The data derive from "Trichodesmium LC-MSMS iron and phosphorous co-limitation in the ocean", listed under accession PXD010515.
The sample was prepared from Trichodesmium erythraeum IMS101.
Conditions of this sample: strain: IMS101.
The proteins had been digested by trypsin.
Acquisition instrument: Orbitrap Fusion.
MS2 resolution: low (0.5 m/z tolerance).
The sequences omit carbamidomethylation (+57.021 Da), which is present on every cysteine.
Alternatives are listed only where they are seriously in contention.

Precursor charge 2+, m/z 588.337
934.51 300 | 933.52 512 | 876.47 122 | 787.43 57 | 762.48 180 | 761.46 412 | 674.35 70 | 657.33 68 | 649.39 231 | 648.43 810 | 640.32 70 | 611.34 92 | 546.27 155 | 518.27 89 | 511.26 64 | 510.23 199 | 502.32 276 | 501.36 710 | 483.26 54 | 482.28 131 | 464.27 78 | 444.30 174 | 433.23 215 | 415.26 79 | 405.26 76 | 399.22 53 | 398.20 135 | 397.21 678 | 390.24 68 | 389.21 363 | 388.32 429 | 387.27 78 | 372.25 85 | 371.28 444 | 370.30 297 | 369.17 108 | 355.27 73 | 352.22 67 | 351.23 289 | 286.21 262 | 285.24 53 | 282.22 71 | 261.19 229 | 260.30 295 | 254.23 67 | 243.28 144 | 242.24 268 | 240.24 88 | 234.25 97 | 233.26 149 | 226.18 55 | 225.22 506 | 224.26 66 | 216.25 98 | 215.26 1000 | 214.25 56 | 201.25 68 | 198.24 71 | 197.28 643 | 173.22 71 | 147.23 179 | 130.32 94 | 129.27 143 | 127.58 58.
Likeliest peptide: ELGDLFIQLK
ID confidence: very strong
Modifications: none
Molecular formula: C55H90N12O16
Theoretical neutral mass: 1174.6598 Da
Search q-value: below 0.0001
Source protein: TPR repeat (Tery_4723, Q10VN9)
Location: 120-129
Taxon: Trichodesmium erythraeum
Neutral mass: 1174.659 Da
Order not shown by the fragments: E1-L2
Explained peaks: y(1) (147.23), y(2) (260.30), y(3) (388.32), y(4) (501.36), y(5) (648.43), y(6) (761.46), y(7) (876.47), y(8) (933.52), b(4) (415.26), y(2)-H2O (242.24), y(3)-H2O (370.30), y(3)-NH3 (371.28), b(2)-H2O (225.22), b(3)-H2O (282.22), b(4)-H2O (397.21), b(5)-H2O (510.23), b(6)-H2O (657.33), a(2) (215.26), a(4) (387.27), y(3)-NH3+i (372.25), b(4)-H2O+i (398.20), y(4)+i (502.32), b(5)-H2O+i (511.26), y(5)+i (649.39), y(6)+i (762.48), y(8)+i (934.51)